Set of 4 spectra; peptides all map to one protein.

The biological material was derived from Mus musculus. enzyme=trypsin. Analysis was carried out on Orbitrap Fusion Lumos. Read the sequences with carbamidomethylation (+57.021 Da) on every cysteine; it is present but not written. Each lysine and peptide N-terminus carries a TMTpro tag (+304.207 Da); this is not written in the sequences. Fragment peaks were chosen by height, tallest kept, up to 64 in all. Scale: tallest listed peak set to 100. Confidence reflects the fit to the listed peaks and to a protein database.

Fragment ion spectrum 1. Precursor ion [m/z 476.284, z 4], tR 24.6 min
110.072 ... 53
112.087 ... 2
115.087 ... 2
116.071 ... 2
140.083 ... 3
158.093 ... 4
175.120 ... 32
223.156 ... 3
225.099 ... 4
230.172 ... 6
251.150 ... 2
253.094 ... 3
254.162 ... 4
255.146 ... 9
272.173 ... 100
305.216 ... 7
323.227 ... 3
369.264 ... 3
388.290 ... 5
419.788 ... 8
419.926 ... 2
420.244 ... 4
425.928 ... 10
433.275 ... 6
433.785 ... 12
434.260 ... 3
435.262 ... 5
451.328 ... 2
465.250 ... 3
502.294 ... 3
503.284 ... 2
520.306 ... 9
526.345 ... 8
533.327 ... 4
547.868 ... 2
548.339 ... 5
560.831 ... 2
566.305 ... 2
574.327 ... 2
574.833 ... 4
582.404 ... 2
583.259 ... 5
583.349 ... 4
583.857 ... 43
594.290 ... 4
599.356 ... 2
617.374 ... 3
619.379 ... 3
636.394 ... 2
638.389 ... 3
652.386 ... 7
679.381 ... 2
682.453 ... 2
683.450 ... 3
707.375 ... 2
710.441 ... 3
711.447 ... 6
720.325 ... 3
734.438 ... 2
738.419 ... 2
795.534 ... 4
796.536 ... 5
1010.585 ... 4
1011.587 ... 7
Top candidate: QSVKDHIVDPR
Probability correct: 0.99
Close rivals: none close
Ion assignments:
| m/z | ion |
|---|---|
| 175.120 | y1 +R |
| 272.173 | y2 +P |
| 599.356 | y5 +IVD |
| 433.275 | b1 +Q |
| 520.306 | b2 +S |
| 619.379 | b3 +V |
| 526.345 | b4^2 +K |
| 583.857 | b5^2 +D |
| 652.386 | b6^2 +H |
| 435.262 | b6^3 |
| 158.093 | y1-NH3 |
| 254.162 | y2-H2O |
| 255.146 | y2-NH3 |
| 502.294 | b2-H2O |
| 503.284 | b2-NH3 |
| 223.156 | HI-CO internal |
| 225.099 | DH-CO internal |
| 251.150 | HI internal |
| 253.094 | DH internal |
| 465.250 | DHIV internal |
| 548.339 | KD internal |
| 734.438 | SVKD internal |
| 110.072 | imm(H) |
| 112.087 | imm(R-NH3) |
| 305.216 | whole tag |

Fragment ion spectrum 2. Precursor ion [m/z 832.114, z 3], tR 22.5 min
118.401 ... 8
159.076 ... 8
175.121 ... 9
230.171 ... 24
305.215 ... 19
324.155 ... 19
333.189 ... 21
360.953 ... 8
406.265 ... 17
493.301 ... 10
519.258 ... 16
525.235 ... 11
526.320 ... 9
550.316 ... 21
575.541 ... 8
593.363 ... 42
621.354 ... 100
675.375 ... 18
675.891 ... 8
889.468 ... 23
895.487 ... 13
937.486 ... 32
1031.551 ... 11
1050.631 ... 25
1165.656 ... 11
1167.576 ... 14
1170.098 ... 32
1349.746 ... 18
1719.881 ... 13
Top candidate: TSGAPPESNPSDVKGEGTR
Probability correct: 0.90
Close rivals: none close
Ion assignments:
| m/z | ion |
|---|---|
| 175.121 | y1 +R |
| 333.189 | y3 +GT |
| 519.258 | y5 +GE |
| 1050.631 | y7 +VK |
| 1165.656 | y8 +D |
| 1349.746 | y10 +PS |
| 675.375 | y10^2 |
| 937.486 | y15^2 |
| 406.265 | b1 +T |
| 493.301 | b2 +S |
| 550.316 | b3 +G |
| 621.354 | b4 +A |
| 1031.551 | b8 |
| 593.363 | a4 |
| 159.076 | GT internal |
| 525.235 | PPESN internal |
| 305.215 | whole tag |

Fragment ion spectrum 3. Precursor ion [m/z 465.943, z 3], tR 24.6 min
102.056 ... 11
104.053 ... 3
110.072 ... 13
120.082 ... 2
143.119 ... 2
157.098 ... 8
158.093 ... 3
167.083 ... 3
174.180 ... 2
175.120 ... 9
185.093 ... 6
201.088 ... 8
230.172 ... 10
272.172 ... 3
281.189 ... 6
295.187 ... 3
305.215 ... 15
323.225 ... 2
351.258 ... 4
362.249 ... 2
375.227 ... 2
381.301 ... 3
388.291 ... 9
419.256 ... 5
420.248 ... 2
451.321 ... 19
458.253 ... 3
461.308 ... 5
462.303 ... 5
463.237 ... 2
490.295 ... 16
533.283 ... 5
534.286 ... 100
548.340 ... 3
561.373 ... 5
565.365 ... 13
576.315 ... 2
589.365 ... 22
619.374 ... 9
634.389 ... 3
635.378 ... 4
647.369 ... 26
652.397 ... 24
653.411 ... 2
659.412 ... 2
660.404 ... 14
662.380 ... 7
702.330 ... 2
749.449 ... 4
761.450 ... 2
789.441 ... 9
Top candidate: GGDLPSNK
Probability correct: 0.99
Close rivals: none close
Ion assignments:
| m/z | ion |
|---|---|
| 451.321 | y1 +K |
| 565.365 | y2 +N |
| 652.397 | y3 +S |
| 749.449 | y4 +P |
| 375.227 | y4^2 |
| 419.256 | b2 +GG |
| 534.286 | b3 +D |
| 647.369 | b4 +L |
| 548.340 | y2-NH3 |
| 634.389 | y3-H2O |
| 619.374 | a4 |
| 157.098 | PS-CO internal |
| 167.083 | PS-H2O internal |
| 185.093 | PS internal |
| 305.215 | whole tag |

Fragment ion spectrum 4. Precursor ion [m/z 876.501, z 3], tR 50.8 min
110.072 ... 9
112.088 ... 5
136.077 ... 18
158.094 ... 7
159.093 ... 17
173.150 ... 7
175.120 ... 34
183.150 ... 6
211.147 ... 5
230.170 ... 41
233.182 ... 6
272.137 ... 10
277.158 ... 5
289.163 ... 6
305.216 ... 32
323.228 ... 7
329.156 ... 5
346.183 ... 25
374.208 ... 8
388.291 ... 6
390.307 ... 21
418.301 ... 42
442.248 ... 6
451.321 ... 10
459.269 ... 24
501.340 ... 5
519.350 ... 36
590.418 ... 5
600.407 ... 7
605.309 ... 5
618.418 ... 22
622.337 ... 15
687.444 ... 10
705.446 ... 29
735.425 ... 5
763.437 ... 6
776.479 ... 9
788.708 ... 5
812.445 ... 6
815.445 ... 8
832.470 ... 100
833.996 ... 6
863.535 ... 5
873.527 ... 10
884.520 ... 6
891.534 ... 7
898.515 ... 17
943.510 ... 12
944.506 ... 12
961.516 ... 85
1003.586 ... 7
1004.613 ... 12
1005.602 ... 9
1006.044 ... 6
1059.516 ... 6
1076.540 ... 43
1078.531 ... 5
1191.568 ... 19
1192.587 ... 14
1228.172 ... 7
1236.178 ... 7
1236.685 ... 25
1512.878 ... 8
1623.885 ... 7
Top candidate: LTVSWLKDDEPLYIGNR
Probability correct: 0.99
Close rivals: none close
Ion assignments:
| m/z | ion |
|---|---|
| 175.120 | y1 +R |
| 289.163 | y2 +N |
| 346.183 | y3 +G |
| 459.269 | y4 +I |
| 622.337 | y5 +Y |
| 735.425 | y6 +L |
| 832.470 | y7 +P |
| 961.516 | y8 +E |
| 1076.540 | y9 +D |
| 1191.568 | y10 +D |
| 1623.885 | y11 +K |
| 812.445 | y11^2 |
| 418.301 | b1 +L |
| 519.350 | b2 +T |
| 618.418 | b3 +V |
| 705.446 | b4 +S |
| 891.534 | b5 +W |
| 1004.613 | b6 +L |
| 776.479 | b8^2 +KD |
| 833.996 | b9^2 +D |
| 898.515 | b10^2 +E |
| 1003.586 | b12^2 +PL |
| 158.094 | y1-NH3 |
| 272.137 | y2-NH3 |
| 329.156 | y3-NH3 |
| 442.248 | y4-NH3 |
| 605.309 | y5-NH3 |
| 815.445 | y7-NH3 |
| 943.510 | y8-H2O |
| 944.506 | y8-NH3 |
| 1059.516 | y9-NH3 |
| 501.340 | b2-H2O |
| 600.407 | b3-H2O |
| 687.444 | b4-H2O |
| 873.527 | b5-H2O |
| 390.307 | a1 |
| 590.418 | a3 |
| 863.535 | a5 |
| 183.150 | PL-CO internal |
| 211.147 | PL internal |
| 277.158 | LY internal |
| 374.208 | PLY internal |
| 112.088 | imm(R-NH3) |
| 136.077 | imm(Y) |
| 159.093 | imm(W) |
| 305.216 | whole tag |

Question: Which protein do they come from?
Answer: Neurofascin (Nfasc, Q810U3).

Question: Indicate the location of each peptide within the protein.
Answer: QSVKDHIVDPR (46-56), GGDLPSNK (284-291), LTVSWLKDDEPLYIGNR (553-569), TSGAPPESNPSDVKGEGTR (722-740).

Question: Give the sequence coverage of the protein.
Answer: They account for 55 of the protein's 1240 residues (4%).